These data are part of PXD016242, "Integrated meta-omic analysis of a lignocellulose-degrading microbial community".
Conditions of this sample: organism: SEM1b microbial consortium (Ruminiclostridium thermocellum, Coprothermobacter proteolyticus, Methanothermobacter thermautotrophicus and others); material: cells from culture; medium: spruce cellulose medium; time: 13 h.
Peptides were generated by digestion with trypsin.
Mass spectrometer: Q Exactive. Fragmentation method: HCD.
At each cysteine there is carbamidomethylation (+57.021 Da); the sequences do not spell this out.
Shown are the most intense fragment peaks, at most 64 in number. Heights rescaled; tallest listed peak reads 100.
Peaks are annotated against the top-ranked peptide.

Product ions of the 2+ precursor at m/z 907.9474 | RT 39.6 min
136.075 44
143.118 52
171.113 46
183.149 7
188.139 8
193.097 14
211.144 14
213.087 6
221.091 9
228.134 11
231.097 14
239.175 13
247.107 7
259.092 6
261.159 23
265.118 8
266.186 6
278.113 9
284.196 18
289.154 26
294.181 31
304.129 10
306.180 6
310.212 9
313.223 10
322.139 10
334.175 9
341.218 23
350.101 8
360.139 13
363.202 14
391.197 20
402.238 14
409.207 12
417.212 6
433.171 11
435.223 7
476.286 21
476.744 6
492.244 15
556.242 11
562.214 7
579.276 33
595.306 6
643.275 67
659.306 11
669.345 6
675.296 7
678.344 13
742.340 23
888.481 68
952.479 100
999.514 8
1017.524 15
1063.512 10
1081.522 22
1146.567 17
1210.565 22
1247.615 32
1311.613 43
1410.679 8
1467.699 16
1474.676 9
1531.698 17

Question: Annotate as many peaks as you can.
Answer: y8 at 952.479; y8-CH4SO at 888.481; y5 at 643.275; a2 at 143.118; b2 at 171.113; immonium Y at 136.075; y11 at 1311.613; y5-CH4SO at 579.276; y11-CH4SO at 1247.615; y2 at 294.181; y6 at 742.340; b4 at 341.218; y9 at 1081.522; y10 at 1210.565; y3-H2O at 391.197; b3 at 284.196; y13 at 1531.698; y10-CH4SO at 1146.567; y13-CH4SO at 1467.699; y4-CH4SO at 492.244; y9-CH4SO at 1017.524; int GY-CO at 193.097; int TE at 231.097; int PL at 211.144; int TEE at 360.139; y6-CH4SO at 678.344; y3 at 409.207; y4 at 556.242; int PLVSM[Oxidation]D at 659.306; int GYT at 322.139; a4 at 313.223; int GYT-H2O at 304.129; y9-H2O at 1063.512; y12 at 1474.676; int PLV at 310.212; int GY at 221.091; int LGY at 334.175; int YT at 265.118; int SM[Oxidation]D at 350.101; y12-CH4SO at 1410.679; int YT-H2O at 247.107; int LGYT at 435.223; int PL-CO at 183.149; int EE at 259.092; int TE-H2O at 213.087; b3-H2O at 266.186; y8^2+ at 476.744

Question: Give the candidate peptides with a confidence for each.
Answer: GILGYTEEPLVSM[Oxidation]DFK
Estimated probability: 99%
Other possibilities: none

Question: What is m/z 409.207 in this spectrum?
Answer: Assignment for m/z 409.207: y3, i.e. the last 3 residues (DFK), charge 1+.

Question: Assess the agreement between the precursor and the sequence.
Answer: Against the calculated m/z of 907.9477, the error is -0.3 ppm.